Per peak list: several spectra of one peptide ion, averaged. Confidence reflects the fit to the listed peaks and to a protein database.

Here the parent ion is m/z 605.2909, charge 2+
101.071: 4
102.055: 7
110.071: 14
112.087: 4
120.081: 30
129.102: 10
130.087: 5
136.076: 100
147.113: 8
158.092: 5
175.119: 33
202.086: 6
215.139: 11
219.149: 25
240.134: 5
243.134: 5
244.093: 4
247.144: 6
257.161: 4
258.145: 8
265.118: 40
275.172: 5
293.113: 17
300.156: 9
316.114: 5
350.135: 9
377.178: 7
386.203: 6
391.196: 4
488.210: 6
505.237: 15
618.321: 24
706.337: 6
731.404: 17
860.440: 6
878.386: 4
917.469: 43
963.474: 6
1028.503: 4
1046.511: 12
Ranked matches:
- YEGEIIQSDR (99%)
PTMs: none; Chemical formula: C51H80N14O20; Calculated mass: 1208.5673 Da; Organism: Escherichia coli; Residues whose order the peaks leave open: S8-D9
Marked peaks: imm(Q) 101.071 | imm(E) 102.055 | imm(R-NH3) 112.087 | imm(Y) 136.076 | y_1-NH3 158.092 | y_1 175.119 | internal EI-CO 215.139 | internal EI 243.134 | a_2 265.118 | b_2 293.113 | internal GEI 300.156 | internal EGE 316.114 | b_3 350.135 | y_3 377.178 | y_4-NH3 488.210 | y_4 505.237 | y_5 618.321 | y_6 731.404 | y_7 860.440 | y_8 917.469 | y_9-H2O 1028.503 | y_9 1046.511

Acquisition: Sample species: Escherichia coli. Fragmentation technique: HCD.